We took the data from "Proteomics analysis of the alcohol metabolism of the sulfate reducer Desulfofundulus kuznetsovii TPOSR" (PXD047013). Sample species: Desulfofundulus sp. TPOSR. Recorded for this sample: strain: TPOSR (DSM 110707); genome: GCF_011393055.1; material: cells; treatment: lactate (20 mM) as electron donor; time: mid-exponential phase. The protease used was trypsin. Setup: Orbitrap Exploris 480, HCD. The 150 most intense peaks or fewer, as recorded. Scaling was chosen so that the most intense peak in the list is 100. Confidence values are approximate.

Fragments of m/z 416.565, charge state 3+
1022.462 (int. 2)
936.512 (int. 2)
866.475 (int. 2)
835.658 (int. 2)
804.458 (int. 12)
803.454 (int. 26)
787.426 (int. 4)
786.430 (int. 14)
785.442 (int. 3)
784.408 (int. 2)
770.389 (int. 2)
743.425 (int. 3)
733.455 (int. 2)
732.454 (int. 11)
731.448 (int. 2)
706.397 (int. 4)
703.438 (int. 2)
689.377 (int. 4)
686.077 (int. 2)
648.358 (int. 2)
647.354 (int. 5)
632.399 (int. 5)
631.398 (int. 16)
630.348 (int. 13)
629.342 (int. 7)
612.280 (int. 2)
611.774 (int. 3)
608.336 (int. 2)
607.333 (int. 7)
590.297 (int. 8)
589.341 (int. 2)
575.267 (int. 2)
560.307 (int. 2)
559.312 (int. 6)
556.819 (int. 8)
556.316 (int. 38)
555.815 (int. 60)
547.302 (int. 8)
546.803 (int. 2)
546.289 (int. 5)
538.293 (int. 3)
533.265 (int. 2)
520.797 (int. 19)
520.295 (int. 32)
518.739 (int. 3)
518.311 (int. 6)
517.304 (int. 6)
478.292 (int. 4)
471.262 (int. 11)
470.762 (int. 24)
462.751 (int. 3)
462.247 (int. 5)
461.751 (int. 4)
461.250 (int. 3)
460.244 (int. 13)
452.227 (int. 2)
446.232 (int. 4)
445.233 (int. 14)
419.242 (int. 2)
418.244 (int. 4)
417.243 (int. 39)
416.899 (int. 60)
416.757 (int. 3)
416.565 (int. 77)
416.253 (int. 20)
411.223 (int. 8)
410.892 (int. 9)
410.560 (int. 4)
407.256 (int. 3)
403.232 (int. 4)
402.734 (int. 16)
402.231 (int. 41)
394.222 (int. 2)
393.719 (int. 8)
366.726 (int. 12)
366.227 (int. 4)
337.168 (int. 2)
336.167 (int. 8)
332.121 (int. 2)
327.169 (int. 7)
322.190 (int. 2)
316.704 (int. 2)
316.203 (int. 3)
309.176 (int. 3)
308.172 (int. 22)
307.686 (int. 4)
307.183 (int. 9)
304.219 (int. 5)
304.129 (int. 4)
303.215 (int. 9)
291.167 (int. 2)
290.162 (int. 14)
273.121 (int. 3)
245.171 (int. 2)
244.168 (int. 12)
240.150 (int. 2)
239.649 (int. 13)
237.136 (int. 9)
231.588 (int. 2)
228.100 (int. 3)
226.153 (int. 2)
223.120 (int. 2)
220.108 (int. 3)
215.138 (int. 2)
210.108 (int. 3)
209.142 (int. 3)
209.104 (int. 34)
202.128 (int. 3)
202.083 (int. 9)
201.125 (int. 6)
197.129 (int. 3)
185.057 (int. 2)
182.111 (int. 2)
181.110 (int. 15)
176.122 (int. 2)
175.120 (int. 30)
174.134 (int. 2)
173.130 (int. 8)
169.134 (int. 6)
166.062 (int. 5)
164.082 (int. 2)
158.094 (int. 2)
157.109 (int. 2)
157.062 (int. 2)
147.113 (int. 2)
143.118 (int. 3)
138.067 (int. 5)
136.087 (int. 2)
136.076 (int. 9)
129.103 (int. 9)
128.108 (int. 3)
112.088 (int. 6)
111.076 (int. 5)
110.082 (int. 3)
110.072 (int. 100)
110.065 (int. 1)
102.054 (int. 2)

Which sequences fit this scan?
HAVHPVEFRR (99%)

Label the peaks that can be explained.
102.054 -> Imm-E; 110.072 -> Imm-H; 111.076 -> Imm-H isotope; 112.088 -> Imm-R-NH3; 157.109 -> y1-H2O+; 158.094 -> y1-NH3+; 169.134 -> internal PV-CO; 175.120 -> y1+; 176.122 -> y1+ isotope; 181.110 -> a2+; 182.111 -> a2+ isotope; 197.129 -> internal PV; 209.104 -> b2+; 209.142 -> internal VH-CO; 210.108 -> b2+ isotope; 223.120 -> b4++; 237.136 -> internal VH; 239.649 -> y3++; 240.150 -> y3++ isotope; 290.162 -> b3-H2O+; 291.167 -> b3-H2O+ isotope; 308.172 -> b3+; 309.176 -> b3+ isotope; 393.719 -> y6-NH3++; 394.222 -> y6-NH3++ isotope; 402.231 -> y6++; 402.734 -> y6++ isotope; 403.232 -> y6++ 2nd isotope; 410.560 -> precursor-H2O+++; 410.892 -> precursor-NH3+++; 411.223 -> precursor-NH3+++ isotope; 416.565 -> precursor+++; 416.899 -> precursor+++ isotope; 445.233 -> b4+; 446.232 -> b4+ isotope; 461.751 -> y7-H2O++; 462.247 -> y7-NH3++; 462.751 -> y7-NH3++ isotope; 470.762 -> y7++; 471.262 -> y7++ isotope; 478.292 -> y3+; 520.295 -> y8++; 520.797 -> y8++ isotope; 546.803 -> y9-H2O++; 547.302 -> y9-NH3++; 555.815 -> y9++; 556.316 -> y9++ isotope; 556.819 -> y9++ 2nd isotope; 607.333 -> y4+; 608.336 -> y4+ isotope; 629.342 -> internal PVEFR; 689.377 -> y5-NH3+; 706.397 -> y5+; 770.389 -> b7+; 785.442 -> y6-H2O+; 786.430 -> y6-NH3+; 803.454 -> y6+; 804.458 -> y6+ isotope

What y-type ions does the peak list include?
y1, y3, y4, y5, y6, y7, y8 and y9.

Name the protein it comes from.
Isoleucine--tRNA ligase (ileS, A0A6N7ISR1, Desulfofundulus thermobenzoicus), residues 114 to 123.

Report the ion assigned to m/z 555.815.
At m/z 555.815: y9++, corresponding to the last 9 residues (AVHPVEFRR), charge 2+.

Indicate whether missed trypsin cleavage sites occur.
Yes, 1: after R9.